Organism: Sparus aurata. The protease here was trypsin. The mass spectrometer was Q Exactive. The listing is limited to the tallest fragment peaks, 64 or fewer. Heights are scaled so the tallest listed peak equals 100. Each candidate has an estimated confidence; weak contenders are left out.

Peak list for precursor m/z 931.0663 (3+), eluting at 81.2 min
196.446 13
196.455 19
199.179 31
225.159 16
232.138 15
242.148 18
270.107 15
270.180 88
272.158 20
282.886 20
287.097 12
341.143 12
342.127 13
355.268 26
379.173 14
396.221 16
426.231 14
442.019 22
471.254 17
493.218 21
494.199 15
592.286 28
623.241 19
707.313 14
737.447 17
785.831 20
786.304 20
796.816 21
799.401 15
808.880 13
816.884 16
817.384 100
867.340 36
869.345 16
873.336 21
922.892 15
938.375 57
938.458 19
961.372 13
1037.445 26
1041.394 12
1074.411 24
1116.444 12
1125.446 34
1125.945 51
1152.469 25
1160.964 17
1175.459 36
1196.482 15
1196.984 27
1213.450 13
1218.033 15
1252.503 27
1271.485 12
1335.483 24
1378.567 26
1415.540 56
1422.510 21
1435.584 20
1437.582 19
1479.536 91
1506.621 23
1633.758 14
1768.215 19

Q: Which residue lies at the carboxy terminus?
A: R, that is, arginine.

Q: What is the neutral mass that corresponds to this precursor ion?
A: 2790.177 Da. Working: subtract the proton mass 1.00728 from the m/z, then multiply by 3.

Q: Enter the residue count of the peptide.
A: Peptide length = 26 residues.

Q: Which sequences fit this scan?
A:
1) TGLQAAPADHC(+57.02)YAGPEDVAC(+57.02)DVC(+57.02)TGR	0.99

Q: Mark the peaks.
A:
| m/z | ion |
|---|---|
| 232.138 | y2+ |
| 272.158 | b3+ |
| 342.127 | internal PED |
| 471.254 | b5+ |
| 493.218 | y4+ |
| 592.286 | y5+ |
| 707.313 | y6+ |
| 867.340 | y7+ |
| 938.375 | y8+ |
| 1037.445 | y9+ |
| 1041.394 | y18++ |
| 1116.444 | y20-H2O++ |
| 1125.446 | y20++ |
| 1125.945 | y20++ isotope |
| 1152.469 | y10+ |
| 1160.964 | y21++ |
| 1196.482 | y22++ |
| 1196.984 | y22++ isotope |
| 1378.567 | y12+ |
| 1435.584 | y13+ |
| 1506.621 | y14+ |

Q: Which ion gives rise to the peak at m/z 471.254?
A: It is b5+ at m/z 471.254: the first 5 residues (TGLQA), charge 1+.

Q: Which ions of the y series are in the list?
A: y2, y4, y5, y6, y7, y8, y9, y10, y12, y13, y14, y18, y20, y21 and y22.

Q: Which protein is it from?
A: Tripartite motif-containing protein 16-like (A0A671Z4X7), residues 123 to 148; number of other genes with the same peptide: 9.

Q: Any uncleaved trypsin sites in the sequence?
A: Missed sites: 0.